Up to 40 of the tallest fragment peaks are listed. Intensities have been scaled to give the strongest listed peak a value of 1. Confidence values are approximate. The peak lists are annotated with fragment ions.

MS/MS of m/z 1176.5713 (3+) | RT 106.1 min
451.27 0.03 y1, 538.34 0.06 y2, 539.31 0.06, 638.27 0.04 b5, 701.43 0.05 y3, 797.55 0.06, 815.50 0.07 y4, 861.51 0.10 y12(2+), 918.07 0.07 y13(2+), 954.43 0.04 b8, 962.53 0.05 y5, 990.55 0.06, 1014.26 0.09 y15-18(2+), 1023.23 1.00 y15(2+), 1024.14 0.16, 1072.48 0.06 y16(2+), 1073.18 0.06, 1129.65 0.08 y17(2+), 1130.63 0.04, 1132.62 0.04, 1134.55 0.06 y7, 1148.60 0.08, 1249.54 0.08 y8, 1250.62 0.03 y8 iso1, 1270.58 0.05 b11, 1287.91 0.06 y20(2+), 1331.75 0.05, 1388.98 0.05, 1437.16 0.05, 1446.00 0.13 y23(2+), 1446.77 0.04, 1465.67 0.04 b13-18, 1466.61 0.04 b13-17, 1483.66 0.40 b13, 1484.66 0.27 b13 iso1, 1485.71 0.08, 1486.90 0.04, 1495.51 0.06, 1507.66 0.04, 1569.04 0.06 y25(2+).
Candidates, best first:
* [Acetyl]-SYVFVNDSSQTNVPLLQAC[Carbamidomethyl]IDGDFNYSK[TMTpro] (secure, 99%)
Modified residues: acetylation on the N-terminus, carbamidomethylation on C19 and a TMTpro tag on K28
Theoretical neutral mass: 3526.6887 Da
Error: +1.0 ppm
Bond coverage: 15 of 27
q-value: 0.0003

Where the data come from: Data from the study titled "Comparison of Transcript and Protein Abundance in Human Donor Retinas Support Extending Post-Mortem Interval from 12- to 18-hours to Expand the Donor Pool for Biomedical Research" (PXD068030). The material is from Homo sapiens. Enzyme: trypsin. Acquisition details: instrument Orbitrap Eclipse, fragmentation CID. Fragments were measured at unit resolution, so match them within 0.5 m/z.